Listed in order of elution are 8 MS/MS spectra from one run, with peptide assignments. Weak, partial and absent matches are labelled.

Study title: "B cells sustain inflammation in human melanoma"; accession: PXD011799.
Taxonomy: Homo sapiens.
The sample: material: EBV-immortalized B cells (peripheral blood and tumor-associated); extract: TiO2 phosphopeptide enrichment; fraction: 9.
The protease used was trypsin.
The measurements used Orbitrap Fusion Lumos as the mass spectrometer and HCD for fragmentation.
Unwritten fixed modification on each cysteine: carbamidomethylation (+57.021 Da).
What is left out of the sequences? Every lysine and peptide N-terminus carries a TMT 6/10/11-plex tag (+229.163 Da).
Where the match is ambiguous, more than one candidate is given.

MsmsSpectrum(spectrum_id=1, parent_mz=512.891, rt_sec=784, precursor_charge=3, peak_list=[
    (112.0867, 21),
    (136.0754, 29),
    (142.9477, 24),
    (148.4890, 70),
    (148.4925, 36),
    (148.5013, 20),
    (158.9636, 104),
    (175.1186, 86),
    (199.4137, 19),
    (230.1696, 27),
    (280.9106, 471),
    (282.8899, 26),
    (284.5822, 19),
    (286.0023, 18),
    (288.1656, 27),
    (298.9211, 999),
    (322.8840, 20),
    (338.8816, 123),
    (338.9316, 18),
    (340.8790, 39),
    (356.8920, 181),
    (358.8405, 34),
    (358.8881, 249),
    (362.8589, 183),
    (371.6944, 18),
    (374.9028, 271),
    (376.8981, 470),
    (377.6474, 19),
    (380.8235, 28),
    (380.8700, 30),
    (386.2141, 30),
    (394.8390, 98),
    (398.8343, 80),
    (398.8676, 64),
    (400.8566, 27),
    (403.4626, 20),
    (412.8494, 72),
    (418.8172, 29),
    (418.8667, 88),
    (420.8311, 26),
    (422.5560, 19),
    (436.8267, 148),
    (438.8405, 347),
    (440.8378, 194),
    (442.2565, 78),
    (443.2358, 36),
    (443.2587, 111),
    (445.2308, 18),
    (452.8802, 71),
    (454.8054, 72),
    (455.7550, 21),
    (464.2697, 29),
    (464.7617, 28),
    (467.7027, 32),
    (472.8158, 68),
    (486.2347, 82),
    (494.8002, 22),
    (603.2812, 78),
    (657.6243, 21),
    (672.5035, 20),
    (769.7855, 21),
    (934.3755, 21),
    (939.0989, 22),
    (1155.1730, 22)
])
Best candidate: no confident match

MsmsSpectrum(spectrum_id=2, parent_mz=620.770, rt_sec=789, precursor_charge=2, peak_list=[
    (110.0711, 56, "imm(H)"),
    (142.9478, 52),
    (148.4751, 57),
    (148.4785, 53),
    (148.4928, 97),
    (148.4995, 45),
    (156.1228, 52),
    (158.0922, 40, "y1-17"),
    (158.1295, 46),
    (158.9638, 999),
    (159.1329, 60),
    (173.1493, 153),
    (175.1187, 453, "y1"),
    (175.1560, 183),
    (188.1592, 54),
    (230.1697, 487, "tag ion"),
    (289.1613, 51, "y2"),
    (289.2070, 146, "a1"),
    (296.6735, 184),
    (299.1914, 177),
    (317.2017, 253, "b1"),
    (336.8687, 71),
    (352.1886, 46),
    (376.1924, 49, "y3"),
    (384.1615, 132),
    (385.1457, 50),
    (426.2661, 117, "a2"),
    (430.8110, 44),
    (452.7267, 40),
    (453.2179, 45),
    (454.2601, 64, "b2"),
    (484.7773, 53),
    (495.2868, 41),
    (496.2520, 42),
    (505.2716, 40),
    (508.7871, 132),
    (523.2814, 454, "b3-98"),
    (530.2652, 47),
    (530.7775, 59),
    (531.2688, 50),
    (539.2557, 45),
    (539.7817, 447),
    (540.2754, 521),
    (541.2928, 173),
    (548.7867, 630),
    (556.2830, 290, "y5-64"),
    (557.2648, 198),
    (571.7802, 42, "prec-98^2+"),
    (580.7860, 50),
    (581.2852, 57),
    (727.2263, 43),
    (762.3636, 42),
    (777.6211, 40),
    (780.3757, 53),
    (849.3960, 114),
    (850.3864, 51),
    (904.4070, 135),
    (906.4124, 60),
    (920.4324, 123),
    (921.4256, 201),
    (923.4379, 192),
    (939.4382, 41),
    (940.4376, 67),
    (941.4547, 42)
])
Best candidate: SHS[+79.9663]PM[+15.9949]SNR
Certainty: 80%
Other candidates: SHSPM[+15.9949]S[+79.9663]NR (confidence 20%)
The doubt is over which residue is modified.
Source protein: Transformer-2 protein homolog alpha (TRA2A, Q13595); Taxon: Homo sapiens

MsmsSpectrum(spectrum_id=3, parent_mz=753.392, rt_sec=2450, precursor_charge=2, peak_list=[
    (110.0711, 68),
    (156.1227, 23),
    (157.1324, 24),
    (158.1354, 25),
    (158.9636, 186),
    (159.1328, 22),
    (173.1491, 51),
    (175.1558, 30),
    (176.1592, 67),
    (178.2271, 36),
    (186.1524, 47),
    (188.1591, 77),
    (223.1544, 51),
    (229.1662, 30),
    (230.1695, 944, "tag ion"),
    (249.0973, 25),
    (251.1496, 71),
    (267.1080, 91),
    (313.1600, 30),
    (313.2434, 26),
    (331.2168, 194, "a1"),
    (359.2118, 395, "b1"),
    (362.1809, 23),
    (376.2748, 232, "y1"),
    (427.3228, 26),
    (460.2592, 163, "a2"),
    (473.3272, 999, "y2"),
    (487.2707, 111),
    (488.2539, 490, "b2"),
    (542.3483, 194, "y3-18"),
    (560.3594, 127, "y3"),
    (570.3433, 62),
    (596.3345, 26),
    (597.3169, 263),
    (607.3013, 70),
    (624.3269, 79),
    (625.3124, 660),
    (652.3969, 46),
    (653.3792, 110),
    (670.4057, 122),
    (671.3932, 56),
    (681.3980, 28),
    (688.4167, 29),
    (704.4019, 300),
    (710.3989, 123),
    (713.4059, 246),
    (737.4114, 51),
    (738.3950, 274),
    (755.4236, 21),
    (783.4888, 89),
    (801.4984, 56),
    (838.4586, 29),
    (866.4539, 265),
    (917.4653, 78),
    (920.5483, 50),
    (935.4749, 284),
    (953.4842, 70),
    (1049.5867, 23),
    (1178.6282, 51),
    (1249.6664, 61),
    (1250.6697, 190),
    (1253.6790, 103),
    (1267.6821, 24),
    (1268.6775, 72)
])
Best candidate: EEDLDDSPK
Certainty: 45%

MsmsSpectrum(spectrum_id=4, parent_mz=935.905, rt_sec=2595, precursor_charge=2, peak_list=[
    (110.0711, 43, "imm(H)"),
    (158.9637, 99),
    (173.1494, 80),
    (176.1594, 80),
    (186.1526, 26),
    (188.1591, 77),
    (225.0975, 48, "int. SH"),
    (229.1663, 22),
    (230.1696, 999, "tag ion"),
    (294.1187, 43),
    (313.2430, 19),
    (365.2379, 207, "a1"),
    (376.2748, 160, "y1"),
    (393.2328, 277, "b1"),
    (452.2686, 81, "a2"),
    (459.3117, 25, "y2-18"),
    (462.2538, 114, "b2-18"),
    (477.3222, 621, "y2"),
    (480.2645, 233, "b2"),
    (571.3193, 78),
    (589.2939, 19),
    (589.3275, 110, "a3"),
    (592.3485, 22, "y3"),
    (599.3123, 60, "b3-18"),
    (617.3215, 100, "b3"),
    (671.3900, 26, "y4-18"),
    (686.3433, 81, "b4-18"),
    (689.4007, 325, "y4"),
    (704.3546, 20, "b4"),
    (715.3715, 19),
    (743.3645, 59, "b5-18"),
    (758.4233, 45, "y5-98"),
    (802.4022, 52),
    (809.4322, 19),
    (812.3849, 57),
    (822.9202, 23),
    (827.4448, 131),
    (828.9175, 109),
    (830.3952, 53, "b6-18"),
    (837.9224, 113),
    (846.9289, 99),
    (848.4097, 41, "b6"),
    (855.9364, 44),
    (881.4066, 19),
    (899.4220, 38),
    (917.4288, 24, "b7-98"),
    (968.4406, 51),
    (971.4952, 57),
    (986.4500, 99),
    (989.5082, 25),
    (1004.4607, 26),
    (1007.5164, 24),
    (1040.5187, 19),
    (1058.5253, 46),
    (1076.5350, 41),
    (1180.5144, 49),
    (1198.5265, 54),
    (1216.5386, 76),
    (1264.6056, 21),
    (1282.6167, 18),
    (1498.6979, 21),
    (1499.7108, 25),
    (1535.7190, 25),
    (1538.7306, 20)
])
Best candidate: YSHSGSS[+79.9663]S[+79.9663]PDTK
Certainty: 70%
Other candidates: YSHS[+79.9663]GSSS[+79.9663]PDTK (confidence 20%); YSHSGS[+79.9663]SS[+79.9663]PDTK (confidence 5%)
The doubt is over which residue is modified.
Source protein: Serine/arginine repetitive matrix protein 2 (SRRM2, Q9UQ35); Taxon: Homo sapiens

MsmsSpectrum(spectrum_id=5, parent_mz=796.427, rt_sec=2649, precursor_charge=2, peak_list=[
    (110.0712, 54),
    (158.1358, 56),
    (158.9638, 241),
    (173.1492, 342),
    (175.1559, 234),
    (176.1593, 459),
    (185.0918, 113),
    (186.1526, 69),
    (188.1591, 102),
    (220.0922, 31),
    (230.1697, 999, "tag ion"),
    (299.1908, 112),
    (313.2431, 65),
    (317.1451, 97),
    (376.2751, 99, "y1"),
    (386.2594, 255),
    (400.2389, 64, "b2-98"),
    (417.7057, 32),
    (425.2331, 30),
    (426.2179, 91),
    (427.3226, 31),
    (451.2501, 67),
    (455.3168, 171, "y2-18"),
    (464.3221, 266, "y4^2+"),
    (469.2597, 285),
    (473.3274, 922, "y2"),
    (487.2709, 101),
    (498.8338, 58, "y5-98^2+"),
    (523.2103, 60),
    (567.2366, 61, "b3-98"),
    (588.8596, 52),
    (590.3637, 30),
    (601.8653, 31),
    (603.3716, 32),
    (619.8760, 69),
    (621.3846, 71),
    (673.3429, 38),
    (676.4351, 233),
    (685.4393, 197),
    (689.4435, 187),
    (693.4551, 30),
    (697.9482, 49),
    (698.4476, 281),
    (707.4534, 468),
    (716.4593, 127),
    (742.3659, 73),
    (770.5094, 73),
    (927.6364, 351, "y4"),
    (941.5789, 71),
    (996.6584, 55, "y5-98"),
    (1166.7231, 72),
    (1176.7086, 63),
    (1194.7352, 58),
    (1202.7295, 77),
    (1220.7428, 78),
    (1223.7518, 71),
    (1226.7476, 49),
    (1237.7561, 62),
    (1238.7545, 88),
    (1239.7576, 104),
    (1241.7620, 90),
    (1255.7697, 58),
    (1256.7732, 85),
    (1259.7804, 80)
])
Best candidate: S[+79.9663]TS[+79.9663]PKPK
Certainty: 80%
Other candidates: ST[+79.9663]S[+79.9663]PKPK (confidence 20%)
The doubt is over which residue is modified.
Source protein: E3 ubiquitin-protein ligase MYCBP2 (MYCBP2, O75592); Taxon: Homo sapiens

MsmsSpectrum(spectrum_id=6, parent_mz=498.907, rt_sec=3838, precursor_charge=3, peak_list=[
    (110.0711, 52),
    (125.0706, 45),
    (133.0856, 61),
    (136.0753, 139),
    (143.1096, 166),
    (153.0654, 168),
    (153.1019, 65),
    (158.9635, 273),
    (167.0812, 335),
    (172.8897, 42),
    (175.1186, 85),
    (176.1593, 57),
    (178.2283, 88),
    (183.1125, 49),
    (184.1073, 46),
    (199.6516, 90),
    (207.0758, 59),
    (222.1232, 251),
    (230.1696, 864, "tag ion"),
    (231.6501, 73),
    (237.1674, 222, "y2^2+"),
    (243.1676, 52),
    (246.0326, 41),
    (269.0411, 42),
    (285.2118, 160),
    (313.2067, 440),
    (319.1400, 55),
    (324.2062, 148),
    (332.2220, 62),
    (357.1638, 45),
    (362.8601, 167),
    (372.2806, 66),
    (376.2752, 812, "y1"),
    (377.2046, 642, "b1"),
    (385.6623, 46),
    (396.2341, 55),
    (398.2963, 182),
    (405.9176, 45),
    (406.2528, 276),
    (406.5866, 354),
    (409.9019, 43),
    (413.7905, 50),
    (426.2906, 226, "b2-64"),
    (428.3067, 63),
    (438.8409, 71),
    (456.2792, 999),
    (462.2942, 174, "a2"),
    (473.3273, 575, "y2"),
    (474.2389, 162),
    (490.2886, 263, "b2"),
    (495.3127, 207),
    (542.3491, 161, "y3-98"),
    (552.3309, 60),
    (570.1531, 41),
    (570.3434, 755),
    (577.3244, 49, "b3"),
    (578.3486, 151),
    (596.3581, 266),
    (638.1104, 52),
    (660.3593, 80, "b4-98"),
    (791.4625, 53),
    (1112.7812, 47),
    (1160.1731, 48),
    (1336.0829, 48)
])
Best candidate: M[+15.9949]IST[+79.9663]PS[+79.9663]PK
Certainty: 95%
Elemental formula: C53[13C]8H107N11[15N]2O23P2S; Calculated mass: 1493.7008 Da; Cleavages seen: 5 of 7; Source protein: Nuclear cap-binding protein subunit 3 (NCBP3, Q53F19); Taxon: Homo sapiens

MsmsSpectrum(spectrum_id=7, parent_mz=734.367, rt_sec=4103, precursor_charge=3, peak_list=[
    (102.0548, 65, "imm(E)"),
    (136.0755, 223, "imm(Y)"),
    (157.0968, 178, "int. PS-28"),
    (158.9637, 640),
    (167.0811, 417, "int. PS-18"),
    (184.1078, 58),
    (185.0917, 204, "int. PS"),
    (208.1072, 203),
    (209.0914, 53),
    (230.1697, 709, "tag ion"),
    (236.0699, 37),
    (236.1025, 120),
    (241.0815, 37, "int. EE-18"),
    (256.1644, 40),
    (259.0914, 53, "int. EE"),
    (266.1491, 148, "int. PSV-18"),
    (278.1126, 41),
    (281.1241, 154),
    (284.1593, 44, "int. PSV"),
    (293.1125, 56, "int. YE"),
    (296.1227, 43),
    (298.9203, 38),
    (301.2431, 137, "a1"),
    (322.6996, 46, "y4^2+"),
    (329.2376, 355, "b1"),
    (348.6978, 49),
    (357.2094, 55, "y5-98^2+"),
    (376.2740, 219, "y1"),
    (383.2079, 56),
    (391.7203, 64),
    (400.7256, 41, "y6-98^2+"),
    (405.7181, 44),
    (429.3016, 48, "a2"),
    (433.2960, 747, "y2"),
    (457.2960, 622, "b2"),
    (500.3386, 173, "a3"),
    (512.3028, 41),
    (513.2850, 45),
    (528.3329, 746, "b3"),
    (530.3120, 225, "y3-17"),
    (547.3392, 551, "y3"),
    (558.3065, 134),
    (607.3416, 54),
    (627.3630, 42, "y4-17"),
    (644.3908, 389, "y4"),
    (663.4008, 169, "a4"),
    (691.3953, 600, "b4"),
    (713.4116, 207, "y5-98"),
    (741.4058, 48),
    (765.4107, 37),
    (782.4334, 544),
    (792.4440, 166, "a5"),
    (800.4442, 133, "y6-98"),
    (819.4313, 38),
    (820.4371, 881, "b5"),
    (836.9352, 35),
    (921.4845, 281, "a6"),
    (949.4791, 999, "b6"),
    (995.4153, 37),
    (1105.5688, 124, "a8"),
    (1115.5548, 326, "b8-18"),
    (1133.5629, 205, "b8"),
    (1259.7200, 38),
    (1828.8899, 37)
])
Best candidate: VQAYEEPSVASS[+79.9663]PNGK
Certainty: 98%
Elemental formula: C87[13C]8H152N21[15N]2O34P; Calculated mass: 2200.0819 Da; Cleavages seen: 11 of 15; Source protein: Ribonucleases P/MRP protein subunit POP1 (POP1, Q99575); Taxon: Homo sapiens

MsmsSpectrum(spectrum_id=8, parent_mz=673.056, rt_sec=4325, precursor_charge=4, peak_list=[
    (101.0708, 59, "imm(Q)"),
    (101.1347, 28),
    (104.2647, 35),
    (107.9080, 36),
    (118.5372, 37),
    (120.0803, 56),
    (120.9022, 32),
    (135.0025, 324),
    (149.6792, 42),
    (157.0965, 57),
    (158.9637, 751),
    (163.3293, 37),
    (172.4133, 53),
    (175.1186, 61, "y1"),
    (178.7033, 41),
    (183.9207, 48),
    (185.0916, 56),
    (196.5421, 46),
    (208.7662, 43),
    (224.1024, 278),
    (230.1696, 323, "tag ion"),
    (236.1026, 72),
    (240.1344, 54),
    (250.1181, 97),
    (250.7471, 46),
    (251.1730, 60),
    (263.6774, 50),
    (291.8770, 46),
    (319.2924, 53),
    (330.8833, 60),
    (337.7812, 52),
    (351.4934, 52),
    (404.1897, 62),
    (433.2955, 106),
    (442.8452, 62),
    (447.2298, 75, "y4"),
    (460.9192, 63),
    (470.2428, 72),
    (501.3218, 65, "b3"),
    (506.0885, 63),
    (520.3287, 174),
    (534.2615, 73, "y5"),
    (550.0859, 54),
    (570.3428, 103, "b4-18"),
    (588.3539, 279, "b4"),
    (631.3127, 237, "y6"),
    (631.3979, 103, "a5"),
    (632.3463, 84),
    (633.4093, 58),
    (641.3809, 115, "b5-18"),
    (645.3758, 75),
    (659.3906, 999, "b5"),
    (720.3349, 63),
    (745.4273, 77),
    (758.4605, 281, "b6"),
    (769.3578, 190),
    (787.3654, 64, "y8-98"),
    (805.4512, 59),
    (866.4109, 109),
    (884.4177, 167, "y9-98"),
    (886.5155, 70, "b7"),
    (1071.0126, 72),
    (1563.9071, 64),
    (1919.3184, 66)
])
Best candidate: ALSSAVQAS[+79.9663]PTSPGGSPSS[+79.9663]PSSGQR
Certainty: 35%
Other candidates: ALSSAVQASPTSPGGS[+79.9663]PSS[+79.9663]PSSGQR (confidence 20%); ALSSAVQASPTS[+79.9663]PGGSPSS[+79.9663]PSSGQR (confidence 15%); ALSSAVQAS[+79.9663]PTSPGGSPS[+79.9663]SPSSGQR (confidence 5%)
The doubt is over which residue is modified.